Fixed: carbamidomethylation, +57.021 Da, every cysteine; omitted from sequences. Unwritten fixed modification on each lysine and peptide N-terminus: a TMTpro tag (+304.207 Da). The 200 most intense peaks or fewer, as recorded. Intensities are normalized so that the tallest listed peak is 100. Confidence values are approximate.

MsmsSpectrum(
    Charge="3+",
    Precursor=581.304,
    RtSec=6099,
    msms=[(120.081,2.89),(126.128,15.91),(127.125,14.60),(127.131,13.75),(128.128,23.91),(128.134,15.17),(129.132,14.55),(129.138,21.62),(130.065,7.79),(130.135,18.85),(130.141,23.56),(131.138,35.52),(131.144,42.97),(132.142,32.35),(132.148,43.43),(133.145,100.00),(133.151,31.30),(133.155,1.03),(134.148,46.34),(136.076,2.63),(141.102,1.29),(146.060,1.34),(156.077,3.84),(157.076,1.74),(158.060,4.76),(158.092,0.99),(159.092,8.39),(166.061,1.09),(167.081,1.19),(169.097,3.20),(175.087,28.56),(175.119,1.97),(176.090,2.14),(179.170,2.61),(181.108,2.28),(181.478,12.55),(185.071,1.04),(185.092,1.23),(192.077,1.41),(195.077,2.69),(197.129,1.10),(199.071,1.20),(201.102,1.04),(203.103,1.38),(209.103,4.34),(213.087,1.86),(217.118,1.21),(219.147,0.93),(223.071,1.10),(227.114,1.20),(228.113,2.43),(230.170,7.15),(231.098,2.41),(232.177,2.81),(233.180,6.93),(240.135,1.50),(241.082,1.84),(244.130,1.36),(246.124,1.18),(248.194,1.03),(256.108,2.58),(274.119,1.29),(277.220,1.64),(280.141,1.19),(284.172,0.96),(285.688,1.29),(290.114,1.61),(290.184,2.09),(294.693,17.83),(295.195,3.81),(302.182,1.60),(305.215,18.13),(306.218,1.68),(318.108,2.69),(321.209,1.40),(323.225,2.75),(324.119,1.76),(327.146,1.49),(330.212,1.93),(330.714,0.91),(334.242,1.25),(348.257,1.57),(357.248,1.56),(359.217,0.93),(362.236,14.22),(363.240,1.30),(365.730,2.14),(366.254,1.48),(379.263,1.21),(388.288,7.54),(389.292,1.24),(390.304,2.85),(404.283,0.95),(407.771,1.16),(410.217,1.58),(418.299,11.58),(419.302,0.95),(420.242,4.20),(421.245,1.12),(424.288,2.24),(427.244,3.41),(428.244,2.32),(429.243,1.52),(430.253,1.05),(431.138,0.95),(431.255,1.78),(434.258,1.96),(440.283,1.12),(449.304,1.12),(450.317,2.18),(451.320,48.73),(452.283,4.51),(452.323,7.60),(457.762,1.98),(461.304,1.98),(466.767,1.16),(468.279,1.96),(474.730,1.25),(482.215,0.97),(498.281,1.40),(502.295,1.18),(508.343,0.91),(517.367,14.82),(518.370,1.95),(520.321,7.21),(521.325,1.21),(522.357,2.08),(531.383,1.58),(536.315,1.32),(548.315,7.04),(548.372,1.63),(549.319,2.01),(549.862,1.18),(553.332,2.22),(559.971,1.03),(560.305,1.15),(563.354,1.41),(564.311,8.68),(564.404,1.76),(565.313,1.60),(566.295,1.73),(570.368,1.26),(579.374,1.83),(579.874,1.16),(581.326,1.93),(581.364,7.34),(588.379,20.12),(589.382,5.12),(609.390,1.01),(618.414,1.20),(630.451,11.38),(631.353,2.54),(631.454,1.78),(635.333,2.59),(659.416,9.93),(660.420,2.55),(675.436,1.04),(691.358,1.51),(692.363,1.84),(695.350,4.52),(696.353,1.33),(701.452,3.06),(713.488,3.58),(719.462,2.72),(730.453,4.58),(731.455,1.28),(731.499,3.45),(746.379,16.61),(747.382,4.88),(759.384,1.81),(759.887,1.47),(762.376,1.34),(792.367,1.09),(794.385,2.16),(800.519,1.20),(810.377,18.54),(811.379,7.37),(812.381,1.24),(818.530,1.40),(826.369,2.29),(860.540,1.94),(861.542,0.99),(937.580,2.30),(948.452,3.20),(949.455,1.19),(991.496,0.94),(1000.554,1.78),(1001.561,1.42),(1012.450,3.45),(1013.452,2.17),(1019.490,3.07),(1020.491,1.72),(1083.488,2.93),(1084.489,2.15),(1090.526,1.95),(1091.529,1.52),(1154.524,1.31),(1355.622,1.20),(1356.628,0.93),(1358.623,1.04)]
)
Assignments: 451.320 (y1 +K); 588.379 (y2 +H); 294.693 (y2(2+)); 659.416 (y3 +A); 330.212 (y3(2+)); 730.453 (y4 +A); 365.730 (y4(2+)); 466.767 (y5(2+) +W(+15.99)); 362.236 (b1 +G); 548.315 (b2 +W); 695.350 (b3 +M(+15.99)); 810.377 (b4 +D); 1012.450 (b5 +W(+15.99)); 1083.488 (b6 +A); 1154.524 (b7 +A); 570.368 (y2-H2O); 631.353 (b3-CH4SO); 746.379 (b4-CH4SO); 792.367 (b4-H2O); 948.452 (b5-CH4SO); 1019.490 (b6-CH4SO); 1090.526 (b7-CH4SO); 334.242 (a1); 520.321 (a2); 559.971 (p-CH4SO(3+)); 280.141 (int AAH); 482.215 (int W(+15.99)AAH); 159.092 (imm. W); 305.215 (whole tag); 126.128 (reporter); 127.125 (reporter); 127.131 (reporter); 128.128 (reporter); 128.134 (reporter); 129.132 (reporter); 129.138 (reporter); 130.135 (reporter); 130.141 (reporter); 131.138 (reporter); 131.144 (reporter); 132.142 (reporter); 132.148 (reporter); 133.145 (reporter); 133.151 (reporter); 133.155 (reporter); 134.148 (reporter); 295.195 (y2(2+) isotope); 306.218 (whole tag isotope); 330.714 (y3(2+) isotope); 363.240 (b1 isotope); 452.323 (y1 isotope); 521.325 (a2 isotope); 549.319 (b2 isotope); 560.305 (p-CH4SO(3+) isotope); 589.382 (y2 isotope); 660.420 (y3 isotope); 696.353 (b3 isotope); 731.455 (y4 isotope); 747.382 (b4-CH4SO isotope); 811.379 (b4 isotope); 812.381 (b4 2nd isotope); 949.455 (b5-CH4SO isotope); 1013.452 (b5 isotope); 1020.491 (b6-CH4SO isotope); 1084.489 (b6 isotope); 1091.529 (b7-CH4SO isotope)
Putative peptide: GWM(+15.99)DW(+15.99)AAHK - uncertain, 45% or GW(+15.99)MDW(+15.99)AAHK - outside chance, 30% or another sequence or form - outside chance, 25%
The doubt is over which residue is modified.

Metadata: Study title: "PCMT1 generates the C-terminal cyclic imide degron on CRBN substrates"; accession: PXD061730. Organisms in this study: Homo sapiens and Mus musculus. The sample: run type: fraction series; material: hippocampus; tmt channels: wild type and Crbn knockout mice (4 each); fraction: 7. The protease here was trypsin. Setup: Orbitrap Eclipse, HCD.